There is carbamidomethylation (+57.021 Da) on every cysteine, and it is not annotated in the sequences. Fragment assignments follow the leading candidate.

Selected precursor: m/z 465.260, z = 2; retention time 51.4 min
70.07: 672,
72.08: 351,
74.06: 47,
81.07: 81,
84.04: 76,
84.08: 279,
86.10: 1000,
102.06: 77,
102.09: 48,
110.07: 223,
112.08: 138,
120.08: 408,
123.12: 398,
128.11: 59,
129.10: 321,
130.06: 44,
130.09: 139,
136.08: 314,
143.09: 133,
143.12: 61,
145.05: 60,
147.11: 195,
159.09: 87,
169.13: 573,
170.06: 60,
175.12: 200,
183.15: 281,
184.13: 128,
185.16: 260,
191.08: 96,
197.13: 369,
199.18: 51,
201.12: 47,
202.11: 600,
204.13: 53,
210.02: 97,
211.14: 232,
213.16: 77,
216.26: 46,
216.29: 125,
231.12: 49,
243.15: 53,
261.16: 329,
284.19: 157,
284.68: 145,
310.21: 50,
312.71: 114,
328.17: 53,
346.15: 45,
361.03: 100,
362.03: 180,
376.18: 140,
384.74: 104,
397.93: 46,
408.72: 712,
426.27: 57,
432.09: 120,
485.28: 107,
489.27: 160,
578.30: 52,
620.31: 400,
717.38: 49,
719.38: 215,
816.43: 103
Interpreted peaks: y1 +K 147.11, y2 +G 204.13, y3 +G 261.16, y4 +D 376.18, y5 +L 489.27, y6 +M 620.31, y7 +V 719.38, y8 +P 816.43, y8 2+ 408.72, b2 +LP 211.14, b3 +V 310.21, y1-H2O 129.10, y1-NH3 130.09, y3-H2O 243.15, a2 183.15, int PV-CO 169.13, int PV 197.13, int VM 231.12, int PVM 328.17, imm P 70.07, imm V 72.08, imm K-NH3 84.08, imm L/I 86.10
Proposed sequence: LPVMLDGGK
Reliability: very high, 99%
Runners-up: none
Modifications: none
Formula: C41H72N10O12S
Cleavages seen: 8 of 8
From protein: Mucin-2 (Fcgbp, E9Q9C6)
Stretches of unproven order: none

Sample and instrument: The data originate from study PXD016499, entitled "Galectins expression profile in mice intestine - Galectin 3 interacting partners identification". The sample derives from Mus musculus. The protein sample was treated with trypsin for digestion. MS2 fragmentation method: HCD.